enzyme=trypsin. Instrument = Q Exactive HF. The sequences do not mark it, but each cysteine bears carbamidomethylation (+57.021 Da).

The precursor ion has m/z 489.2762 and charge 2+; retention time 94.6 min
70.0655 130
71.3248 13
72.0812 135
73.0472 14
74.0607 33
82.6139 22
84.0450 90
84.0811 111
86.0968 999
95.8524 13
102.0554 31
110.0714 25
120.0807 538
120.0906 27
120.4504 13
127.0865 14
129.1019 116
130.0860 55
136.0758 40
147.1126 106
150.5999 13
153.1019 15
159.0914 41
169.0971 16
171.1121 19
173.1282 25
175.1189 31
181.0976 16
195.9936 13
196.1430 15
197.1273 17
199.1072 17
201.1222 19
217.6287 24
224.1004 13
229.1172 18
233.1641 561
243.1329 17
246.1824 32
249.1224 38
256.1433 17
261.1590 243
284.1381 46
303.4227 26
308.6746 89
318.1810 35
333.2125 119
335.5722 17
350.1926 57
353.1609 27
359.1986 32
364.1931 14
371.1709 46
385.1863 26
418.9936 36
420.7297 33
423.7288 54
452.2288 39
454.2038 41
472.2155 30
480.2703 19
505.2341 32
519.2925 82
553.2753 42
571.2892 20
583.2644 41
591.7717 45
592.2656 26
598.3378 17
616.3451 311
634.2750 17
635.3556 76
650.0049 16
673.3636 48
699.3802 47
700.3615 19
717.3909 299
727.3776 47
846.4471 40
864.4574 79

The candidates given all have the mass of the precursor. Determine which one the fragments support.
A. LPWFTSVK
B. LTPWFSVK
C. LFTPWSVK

C, i.e. LFTPWSVK. For the b and y ions, the match counts are 4 for A, 4 for B and 10 for C.

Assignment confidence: very strong
Matched peaks: L/I immonium (86.10); a2 (233.16); F immonium (120.08); y5 (616.35); y6 (717.39); b2 (261.16); V immonium (72.08); P immonium (70.07); y3 (333.21); y1-H2O (129.10); K-NH3 immonium (84.08); y1 (147.11); y5²⁺ (308.67); y4 (519.29); y7 (864.46); y6-H2O²⁺ (350.19); y1-NH3 (130.09); y7-H2O²⁺ (423.73); y6-H2O (699.38); int. PWS (371.17); int. PW (284.14); W immonium (159.09); y7-H2O (846.45); int. FT (249.12); T immonium (74.06); y2 (246.18); y6²⁺ (359.20); int. TPWS (472.22); int. PWS-H2O (353.16); int. TPW (385.19); y6-NH3 (700.36); parent-H2O²⁺ (480.27); int. TP-CO (171.11); y5-H2O (598.34); int. PW-CO (256.14); int. TP (199.11); int. TP-H2O (181.10)